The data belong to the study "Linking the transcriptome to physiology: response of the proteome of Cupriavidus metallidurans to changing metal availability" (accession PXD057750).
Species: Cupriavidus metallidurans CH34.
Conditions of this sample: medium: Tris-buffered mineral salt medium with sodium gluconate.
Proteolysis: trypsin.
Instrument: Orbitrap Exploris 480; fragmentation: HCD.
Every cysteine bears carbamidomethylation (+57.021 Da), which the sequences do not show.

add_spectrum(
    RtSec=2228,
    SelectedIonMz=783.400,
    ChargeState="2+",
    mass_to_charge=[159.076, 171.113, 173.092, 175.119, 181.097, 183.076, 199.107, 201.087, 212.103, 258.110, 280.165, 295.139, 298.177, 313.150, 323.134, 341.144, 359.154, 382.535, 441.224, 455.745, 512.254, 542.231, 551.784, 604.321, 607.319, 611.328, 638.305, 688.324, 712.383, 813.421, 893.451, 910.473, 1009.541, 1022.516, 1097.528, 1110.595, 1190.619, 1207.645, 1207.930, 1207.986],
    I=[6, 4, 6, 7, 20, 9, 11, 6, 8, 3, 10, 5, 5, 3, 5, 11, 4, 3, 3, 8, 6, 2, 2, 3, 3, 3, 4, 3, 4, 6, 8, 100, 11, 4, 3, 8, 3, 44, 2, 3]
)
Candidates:
* EAGTPTVPTTVAHER (prob. 0.99)
PTMs: none | Monoisotopic mass: 1564.7845 Da | Matched intensity: 88% | Bonds covered: 12 of 14 | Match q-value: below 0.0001
What each peak is:
y1	175.119
y3	441.224
y4	512.254
y5	611.328
y6	712.383
y7	813.421
y8	910.473
y8++	455.745
y9	1009.541
y10	1110.595
y11	1207.645
y11++	604.321
b2	201.087
b3	258.110
b4	359.154
y8-NH3	893.451
y11-NH3	1190.619
b2-H2O	183.076
b4-H2O	341.144
b7-H2O	638.305
a2	173.092
int GT	159.076
int VA	171.113
int TP-H2O	181.097
int TP	199.107
int PTV-H2O	280.165
int PTV	298.177
int PTTVAH	607.319